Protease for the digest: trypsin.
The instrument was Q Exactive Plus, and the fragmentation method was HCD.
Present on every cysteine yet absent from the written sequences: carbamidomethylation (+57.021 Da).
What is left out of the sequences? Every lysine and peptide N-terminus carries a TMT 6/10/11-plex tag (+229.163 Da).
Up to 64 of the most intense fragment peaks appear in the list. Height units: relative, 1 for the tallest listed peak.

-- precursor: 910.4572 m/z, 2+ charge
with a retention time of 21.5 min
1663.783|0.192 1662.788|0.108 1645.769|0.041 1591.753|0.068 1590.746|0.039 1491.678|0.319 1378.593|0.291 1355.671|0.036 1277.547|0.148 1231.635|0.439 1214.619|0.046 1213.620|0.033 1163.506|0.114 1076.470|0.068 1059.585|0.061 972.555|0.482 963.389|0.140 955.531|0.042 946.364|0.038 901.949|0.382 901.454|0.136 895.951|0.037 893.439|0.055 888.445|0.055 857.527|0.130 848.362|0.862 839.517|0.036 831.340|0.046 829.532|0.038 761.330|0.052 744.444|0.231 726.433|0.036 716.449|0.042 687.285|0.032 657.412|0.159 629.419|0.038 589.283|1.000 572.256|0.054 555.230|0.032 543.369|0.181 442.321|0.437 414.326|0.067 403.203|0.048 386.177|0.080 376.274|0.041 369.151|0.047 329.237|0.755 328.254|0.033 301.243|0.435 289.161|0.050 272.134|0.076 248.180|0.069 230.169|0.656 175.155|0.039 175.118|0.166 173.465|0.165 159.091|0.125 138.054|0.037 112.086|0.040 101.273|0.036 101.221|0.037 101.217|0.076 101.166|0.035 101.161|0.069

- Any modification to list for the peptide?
  No, there is none to report.

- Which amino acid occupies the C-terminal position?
  Arginine, symbol R.

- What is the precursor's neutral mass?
  Using (m/z − 1.00728) × 2, the mass is 1818.900 Da.

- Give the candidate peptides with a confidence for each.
  VITNSIDSGDWNNR - almost certain, 99%

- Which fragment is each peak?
  - imm(R-NH3), 112.086
- imm(W), 159.091
- y1, 175.118
- cleaved tag, 230.169
- y2-NH3, 272.134
- y2, 289.161
- a1, 301.243
- b1, 329.237
- y3-NH3, 386.177
- y3, 403.203
- a2, 414.326
- b2, 442.321
- b3, 543.369
- y4-NH3, 572.256
- y4, 589.283
- a4, 629.419
- b4, 657.412
- y5-NH3, 687.285
- a5, 716.449
- b5-H2O, 726.433
- b5, 744.444
- y6, 761.330
- a6, 829.532
- y7-NH3, 831.340
- b6-H2O, 839.517
- y7, 848.362
- b6, 857.527
- precursor-H2O++, 901.454
- precursor-NH3++, 901.949
- y8-NH3, 946.364
- b7-NH3, 955.531
- y8, 963.389
- b7, 972.555
- b8, 1059.585
- y9, 1076.470
- y10, 1163.506
- b10-H2O, 1213.620
- b10-H2O isotope, 1214.619
- b10, 1231.635
- y11, 1277.547
- y12, 1378.593
- y13, 1491.678

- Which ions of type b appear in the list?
  b1, b2, b3, b4, b5, b6, b7, b8 and b10.

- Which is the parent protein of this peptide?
  Deacetylase-like protein (CTHT_0019820, G0S364, Chaetomium thermophilum), residues 164 to 177.

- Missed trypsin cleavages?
  None were missed.

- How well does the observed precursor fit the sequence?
  With a calculated m/z of 910.4604, the error comes to -3.6 ppm.